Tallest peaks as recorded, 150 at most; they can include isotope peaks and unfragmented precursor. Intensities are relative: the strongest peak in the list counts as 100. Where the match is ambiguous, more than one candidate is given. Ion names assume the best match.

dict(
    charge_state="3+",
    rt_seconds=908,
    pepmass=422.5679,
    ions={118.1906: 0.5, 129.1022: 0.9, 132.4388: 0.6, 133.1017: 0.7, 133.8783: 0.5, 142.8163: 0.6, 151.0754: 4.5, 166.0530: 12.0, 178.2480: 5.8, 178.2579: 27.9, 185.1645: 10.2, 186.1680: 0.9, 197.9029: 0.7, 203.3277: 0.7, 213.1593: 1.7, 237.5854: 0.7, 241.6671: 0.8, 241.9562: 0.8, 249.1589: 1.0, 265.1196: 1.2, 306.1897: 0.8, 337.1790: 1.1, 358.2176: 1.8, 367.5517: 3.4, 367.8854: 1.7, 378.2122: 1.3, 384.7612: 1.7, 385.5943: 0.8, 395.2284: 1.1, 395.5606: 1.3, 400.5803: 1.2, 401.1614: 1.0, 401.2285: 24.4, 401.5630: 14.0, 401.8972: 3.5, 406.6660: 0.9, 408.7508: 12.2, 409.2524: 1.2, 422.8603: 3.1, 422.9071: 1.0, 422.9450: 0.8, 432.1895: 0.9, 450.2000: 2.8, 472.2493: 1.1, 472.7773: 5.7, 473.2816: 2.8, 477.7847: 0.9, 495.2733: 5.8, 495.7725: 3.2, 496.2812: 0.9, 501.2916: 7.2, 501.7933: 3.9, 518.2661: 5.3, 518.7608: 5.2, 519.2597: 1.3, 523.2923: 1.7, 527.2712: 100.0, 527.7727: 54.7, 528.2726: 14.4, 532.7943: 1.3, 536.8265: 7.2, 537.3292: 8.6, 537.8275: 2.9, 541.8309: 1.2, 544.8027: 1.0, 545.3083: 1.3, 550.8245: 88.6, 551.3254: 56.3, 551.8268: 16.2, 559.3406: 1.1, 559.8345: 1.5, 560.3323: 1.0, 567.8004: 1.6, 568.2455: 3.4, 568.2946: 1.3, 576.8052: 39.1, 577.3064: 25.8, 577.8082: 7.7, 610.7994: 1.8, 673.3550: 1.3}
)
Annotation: 166.0530 is y1; 185.1645 is a2; 186.1680 is a2 M+1; 213.1593 is b2; 265.1196 is y2; 408.7508 is b7++; 409.2524 is b7++ M+1; 432.1895 is y4-H2O; 450.2000 is y4; 472.7773 is b8++; 473.2816 is b8++ M+1; 495.2733 is y9-CH4SO++; 495.7725 is y9-CH4SO++ M+1; 501.2916 is b9++; 501.7933 is b9++ M+1; 518.7608 is y9-NH3++; 519.2597 is y9-NH3++ M+1; 527.2712 is y9++; 527.7727 is y9++ M+1; 528.2726 is y9++ M+2; 544.8027 is y10-CH4SO++; 545.3083 is y10-CH4SO++ M+1; 550.8245 is b10++; 551.3254 is b10++ M+1; 551.8268 is b10++ M+2; 568.2946 is y10-NH3++; 576.8052 is y10++; 577.3064 is y10++ M+1; 577.8082 is y10++ M+2
Proposed sequence: IVGRPRHQGVM[Oxidation] (confidence 99%)
Intensity explained: 76%
Order not shown by the fragments: G3-H7

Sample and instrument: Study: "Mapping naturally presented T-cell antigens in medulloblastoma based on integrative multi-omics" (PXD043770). Sample: Homo sapiens. Experimental condition: material: brain tumor tissue; clinical group: medulloblastoma; extract: HLA class I immunoprecipitation (W6/32). No protease step here; the peptides were measured undigested. Mass spectrometer Orbitrap Fusion Lumos, fragmentation CID.